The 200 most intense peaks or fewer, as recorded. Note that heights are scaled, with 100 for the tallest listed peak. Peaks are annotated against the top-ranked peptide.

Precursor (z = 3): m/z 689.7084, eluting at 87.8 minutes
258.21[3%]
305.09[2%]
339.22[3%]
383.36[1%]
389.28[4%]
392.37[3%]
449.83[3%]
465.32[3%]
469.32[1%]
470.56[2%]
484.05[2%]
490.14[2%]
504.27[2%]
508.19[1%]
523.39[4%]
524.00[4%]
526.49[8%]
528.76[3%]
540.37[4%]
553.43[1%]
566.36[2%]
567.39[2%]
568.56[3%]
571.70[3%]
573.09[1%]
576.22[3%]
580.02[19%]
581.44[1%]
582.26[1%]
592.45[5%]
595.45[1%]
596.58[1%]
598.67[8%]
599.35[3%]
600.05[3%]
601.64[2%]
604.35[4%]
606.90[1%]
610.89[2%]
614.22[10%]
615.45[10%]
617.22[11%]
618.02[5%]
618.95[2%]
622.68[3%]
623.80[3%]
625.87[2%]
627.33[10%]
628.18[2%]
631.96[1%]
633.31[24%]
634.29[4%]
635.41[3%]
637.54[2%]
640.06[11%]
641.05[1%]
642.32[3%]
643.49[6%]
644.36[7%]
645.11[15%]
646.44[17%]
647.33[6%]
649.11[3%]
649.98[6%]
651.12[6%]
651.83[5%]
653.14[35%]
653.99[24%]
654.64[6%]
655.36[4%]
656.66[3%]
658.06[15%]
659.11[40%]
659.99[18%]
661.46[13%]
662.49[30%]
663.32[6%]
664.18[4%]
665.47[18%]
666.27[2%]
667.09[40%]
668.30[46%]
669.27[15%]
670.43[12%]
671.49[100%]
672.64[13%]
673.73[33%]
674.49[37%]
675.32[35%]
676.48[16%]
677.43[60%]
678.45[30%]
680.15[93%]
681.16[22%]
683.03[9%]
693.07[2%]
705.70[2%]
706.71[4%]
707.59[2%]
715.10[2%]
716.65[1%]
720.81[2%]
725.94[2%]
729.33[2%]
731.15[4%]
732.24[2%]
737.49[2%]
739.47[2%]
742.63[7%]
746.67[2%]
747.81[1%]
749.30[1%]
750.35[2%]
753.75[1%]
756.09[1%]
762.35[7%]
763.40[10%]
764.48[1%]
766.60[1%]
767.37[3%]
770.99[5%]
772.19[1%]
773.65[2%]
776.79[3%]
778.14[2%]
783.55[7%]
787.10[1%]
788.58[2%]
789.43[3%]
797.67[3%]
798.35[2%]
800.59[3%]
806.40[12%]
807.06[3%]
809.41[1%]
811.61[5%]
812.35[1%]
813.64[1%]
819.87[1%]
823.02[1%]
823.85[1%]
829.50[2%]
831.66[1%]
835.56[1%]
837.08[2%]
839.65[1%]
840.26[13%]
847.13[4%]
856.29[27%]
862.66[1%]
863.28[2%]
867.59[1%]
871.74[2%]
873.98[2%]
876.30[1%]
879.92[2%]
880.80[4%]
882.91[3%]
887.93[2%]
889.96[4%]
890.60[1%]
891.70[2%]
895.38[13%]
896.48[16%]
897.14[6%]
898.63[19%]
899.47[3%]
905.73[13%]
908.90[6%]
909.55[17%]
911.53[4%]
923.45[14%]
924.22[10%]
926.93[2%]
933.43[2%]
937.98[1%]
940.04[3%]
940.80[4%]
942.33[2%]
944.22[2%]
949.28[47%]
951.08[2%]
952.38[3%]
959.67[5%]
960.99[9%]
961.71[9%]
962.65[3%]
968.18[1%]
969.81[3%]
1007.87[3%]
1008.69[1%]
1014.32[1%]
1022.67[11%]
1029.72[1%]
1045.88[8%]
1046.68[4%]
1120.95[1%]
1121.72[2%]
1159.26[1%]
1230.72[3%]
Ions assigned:
389.28,y3 +IEK
526.49,y4 +H
655.36,y5 +E
783.55,y6 +Q
898.63,y7 +D
580.02,y9++ +IF
806.40,y13++
856.29,y14++ +V
905.73,y15++ +V
949.28,y16++ +S
633.31,y16+++
909.55,b9
1022.67,b10 +I
840.26,b15++
960.99,b17++ +IE
896.48,b16++ or y15-H2O++
899.47,y7 isotope
Candidate: GLSVVKPLDIFDQEHIEK
Posterior probability: 0.99
Mods: none
Formula: C94H151N23O29
Precursor error: -0.7 ppm
From protein: Inhibitory regulator protein IRA1 (IRA1, P18963)
Protein positions: 3047-3064
Observed mass: 2066.103 Da
Order not shown by the fragments: G1-L2, K6-D9, I16-E17

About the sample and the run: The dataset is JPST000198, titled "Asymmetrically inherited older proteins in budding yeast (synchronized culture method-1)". The material is from Saccharomyces cerevisiae. The study looks for older proteins that are asymmetrically kept by budding yeast mother cells during division. Cells were synchronized in G1 with alpha-factor mating pheromone, then grown through one cycle while newly made proteins were labelled with a stable isotope amino acid. Mother and daughter cells were then separated and analysed in three datasets, each split into fractions. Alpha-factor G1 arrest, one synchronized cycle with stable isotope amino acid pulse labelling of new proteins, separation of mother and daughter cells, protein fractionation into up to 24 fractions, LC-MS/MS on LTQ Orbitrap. The sample: material: mother cells; treatment: alpha-factor synchronization; time: one cell cycle after G1 release; fraction: fraction 6. Digestion: trypsin. The instrument used was LTQ Orbitrap. Fragment tolerance: 0.5 m/z.